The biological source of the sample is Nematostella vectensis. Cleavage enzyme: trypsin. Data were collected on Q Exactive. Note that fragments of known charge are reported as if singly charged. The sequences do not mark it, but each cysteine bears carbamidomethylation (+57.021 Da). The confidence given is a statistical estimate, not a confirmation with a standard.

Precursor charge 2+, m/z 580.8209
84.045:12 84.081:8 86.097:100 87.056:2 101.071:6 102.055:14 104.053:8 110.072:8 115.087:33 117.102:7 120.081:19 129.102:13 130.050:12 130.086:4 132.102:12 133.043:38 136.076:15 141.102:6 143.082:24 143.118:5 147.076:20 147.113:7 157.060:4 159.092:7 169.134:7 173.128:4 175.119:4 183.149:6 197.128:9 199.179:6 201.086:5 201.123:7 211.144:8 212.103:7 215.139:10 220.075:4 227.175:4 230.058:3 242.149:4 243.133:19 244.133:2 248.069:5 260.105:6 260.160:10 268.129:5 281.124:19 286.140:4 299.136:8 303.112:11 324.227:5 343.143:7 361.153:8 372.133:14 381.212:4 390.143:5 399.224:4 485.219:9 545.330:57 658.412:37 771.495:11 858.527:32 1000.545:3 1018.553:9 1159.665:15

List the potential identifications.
{"[+43.0058]-VCSILPSTIK": "fairly confident"}

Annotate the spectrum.
86.097: Imm-L/I
545.330: y5
133.043: Imm-C(cam)
658.412: y6
115.087: a1
858.527: y8
143.082: b1
372.133: b3-18
129.102: y1-18
303.112: b2
771.495: y7
215.139: int(TI)
485.219: b4-18
197.128: int(TI-18)
1018.553: y9
211.144: int(LP)
84.081: Imm-K-17
361.153: int(CSI)
147.113: y1
343.143: int(CSI-18)
201.123: int(SI)
199.179: int(IL-28)
183.149: int(LP-28)
390.143: b3
268.129: int(PST-18)
324.227: int(ILP)
248.069: int(CS)
130.086: y1-17
227.175: int(IL)
220.075: int(CS-28)
173.128: int(SI-28)
286.140: int(PST)
399.224: int(LPST)
1000.545: y9-18
230.058: int(CS-18)

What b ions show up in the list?
b1, b2 and b3.

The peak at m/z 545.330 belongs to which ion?
The identity of the m/z 545.330 peak is y5: the last 5 residues (PSTIK), charge 1+.

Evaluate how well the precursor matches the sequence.
Calculated m/z 580.8208 implies an error of +0.1 ppm.